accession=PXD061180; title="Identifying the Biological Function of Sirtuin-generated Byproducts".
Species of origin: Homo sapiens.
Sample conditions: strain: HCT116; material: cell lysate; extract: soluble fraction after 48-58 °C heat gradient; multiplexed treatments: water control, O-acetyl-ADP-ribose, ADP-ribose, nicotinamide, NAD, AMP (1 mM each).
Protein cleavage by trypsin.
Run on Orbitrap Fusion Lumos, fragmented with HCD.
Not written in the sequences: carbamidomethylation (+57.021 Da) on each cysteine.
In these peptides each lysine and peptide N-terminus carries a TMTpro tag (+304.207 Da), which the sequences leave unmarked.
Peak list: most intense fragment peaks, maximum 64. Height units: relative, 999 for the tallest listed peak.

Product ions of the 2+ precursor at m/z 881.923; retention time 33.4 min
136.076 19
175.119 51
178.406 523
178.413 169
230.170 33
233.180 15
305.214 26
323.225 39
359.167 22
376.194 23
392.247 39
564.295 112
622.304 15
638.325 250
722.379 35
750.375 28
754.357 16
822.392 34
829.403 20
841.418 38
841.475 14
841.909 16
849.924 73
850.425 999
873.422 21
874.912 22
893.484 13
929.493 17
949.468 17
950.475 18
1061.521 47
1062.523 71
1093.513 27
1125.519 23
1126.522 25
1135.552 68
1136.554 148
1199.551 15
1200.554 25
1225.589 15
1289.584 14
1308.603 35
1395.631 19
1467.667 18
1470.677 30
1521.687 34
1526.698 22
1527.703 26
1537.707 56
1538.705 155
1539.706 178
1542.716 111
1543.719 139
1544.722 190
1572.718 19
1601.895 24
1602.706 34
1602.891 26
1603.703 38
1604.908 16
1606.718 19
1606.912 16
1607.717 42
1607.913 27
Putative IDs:
#1 SGDWM[+15.9949]IDYVSNR	90%
Modified residues: oxidation on M5
Chemical formula: C70[13C]7H116N18[15N]2O25S
Monoisotopic mass: 1761.8317 Da
Intensity explained: 20%
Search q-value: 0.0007
Species: Homo sapiens
Residues the ladder does not order: G2-D3, M5-D7, Y8-V9, S10-N11
Peak assignments: 175.119: y1, 376.194: y3, 638.325: y5, 1199.551: y9, 392.247: b1, 564.295: b3, 750.375: b4, 1125.519: b7, 359.167: y3-NH3, 949.468: y8-CH4SO, 1135.552: y9-CH4SO, 1061.521: b7-CH4SO, 722.379: a4, 849.924: p-CH4SO 2+, 136.076: imm(Y), 305.214: cleaved tag, 950.475: y8-CH4SO M+1, 1126.522: b7 M+1